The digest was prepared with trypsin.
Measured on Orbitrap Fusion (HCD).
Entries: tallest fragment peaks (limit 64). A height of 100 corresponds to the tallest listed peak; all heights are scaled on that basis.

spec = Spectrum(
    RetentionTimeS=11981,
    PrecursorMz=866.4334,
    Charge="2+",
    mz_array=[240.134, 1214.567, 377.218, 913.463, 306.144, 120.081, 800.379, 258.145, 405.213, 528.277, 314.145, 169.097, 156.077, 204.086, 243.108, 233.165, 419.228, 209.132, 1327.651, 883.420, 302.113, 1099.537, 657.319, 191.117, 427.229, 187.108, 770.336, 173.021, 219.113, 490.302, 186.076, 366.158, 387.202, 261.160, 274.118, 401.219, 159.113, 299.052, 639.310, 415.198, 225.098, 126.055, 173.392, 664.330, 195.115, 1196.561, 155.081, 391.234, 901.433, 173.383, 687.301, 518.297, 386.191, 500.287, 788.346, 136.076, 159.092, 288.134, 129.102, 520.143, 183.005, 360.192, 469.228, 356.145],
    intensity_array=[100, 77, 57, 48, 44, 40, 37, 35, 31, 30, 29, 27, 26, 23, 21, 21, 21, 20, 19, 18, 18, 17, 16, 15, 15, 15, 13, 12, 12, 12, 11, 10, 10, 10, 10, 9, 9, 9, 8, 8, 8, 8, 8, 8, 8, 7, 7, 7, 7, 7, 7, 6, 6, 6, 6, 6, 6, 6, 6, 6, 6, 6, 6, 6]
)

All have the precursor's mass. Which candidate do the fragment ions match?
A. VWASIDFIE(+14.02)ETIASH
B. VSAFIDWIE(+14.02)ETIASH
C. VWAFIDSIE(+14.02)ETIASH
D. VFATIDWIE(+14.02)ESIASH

Selected: B, VSAFIDWIE(+14.02)ETIASH. Matched b and y ions per candidate: 8 for A, 16 for B, 8 for C and 6 for D.

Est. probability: 90%
Peaks accounted for: 240.134 b3-H2O; 1214.567 y10; 377.218 a4; 913.463 y8; 306.144 internal SAF; 120.081 immonium F; 800.379 y7; 258.145 b3; 405.213 b4; 528.277 y5; 314.145 y3; 169.097 b2-H2O; 156.077 y1; 243.108 y2; 233.165 internal FI-CO; 419.228 internal SAFI; 1327.651 y11; 302.113 internal DW; 1099.537 y9; 657.319 y6; 191.117 internal AF-CO; 427.229 y4; 187.108 b2; 219.113 internal AF; 490.302 a5; 387.202 b4-H2O; 261.160 internal FI; 274.118 internal DW-CO; 159.113 a2; 639.310 y6-H2O; 415.198 internal IDW; 225.098 y2-H2O; 664.330 y11^2+; 1196.561 y10-H2O; 518.297 b5; 386.191 internal IE(+14.02)E; 500.287 b5-H2O; 159.092 immonium W; 288.134 internal SAF-H2O